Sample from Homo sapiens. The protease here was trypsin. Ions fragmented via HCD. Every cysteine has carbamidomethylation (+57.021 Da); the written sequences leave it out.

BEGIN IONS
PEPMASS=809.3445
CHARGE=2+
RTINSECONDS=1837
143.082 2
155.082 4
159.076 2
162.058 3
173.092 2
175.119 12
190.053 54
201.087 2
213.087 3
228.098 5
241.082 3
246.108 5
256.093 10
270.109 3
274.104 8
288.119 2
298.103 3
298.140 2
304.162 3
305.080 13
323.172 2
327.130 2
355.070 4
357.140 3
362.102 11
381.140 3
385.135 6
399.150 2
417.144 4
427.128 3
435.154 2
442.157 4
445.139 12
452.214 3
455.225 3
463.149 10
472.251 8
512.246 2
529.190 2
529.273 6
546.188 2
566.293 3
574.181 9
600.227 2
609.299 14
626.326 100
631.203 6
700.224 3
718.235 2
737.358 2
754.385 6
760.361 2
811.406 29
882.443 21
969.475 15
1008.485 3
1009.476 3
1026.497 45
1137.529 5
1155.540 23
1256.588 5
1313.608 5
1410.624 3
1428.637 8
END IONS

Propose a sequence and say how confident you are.
[Acetyl]-M[Oxidation]DGTEGSAGQPGPAER
Reliability: 99%
Next best: nothing close

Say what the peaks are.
{"internal-PG": 155.082, "internal-GT": 159.076, "a1": 162.058, "internal-AE-CO": 173.092, "y1": 175.119, "b1": 190.053, "internal-AE": 201.087, "b2-CH4SO": 241.082, "internal-DGT-H2O": 256.093, "internal-GTE-H2O": 270.109, "internal-DGT": 274.104, "internal-GTE": 288.119, "b3-CH4SO": 298.103, "internal-PAE": 298.140, "y2": 304.162, "b2": 305.080, "internal-PGPA": 323.172, "b3": 362.102, "b4-CH4SO": 399.150, "a4": 435.154, "b4-H2O": 445.139, "internal-PGPAE": 452.214, "y4-NH3": 455.225, "b4": 463.149, "y4": 472.251, "y5-NH3": 512.246, "y5": 529.273, "b5-H2O": 574.181, "y6-NH3": 609.299, "y6": 626.326, "b6-H2O": 631.203, "b7-H2O": 718.235, "y7-NH3": 737.358, "y7": 754.385, "y8": 811.406, "y9": 882.443, "y10": 969.475, "y11-H2O": 1008.485, "y11-NH3": 1009.476, "y11": 1026.497, "y12-H2O": 1137.529, "y12": 1155.540, "y13": 1256.588, "y14": 1313.608, "y15-H2O": 1410.624, "y15": 1428.637}

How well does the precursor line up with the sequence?
Referenced to the computed m/z of 809.3441, the error is +0.5 ppm.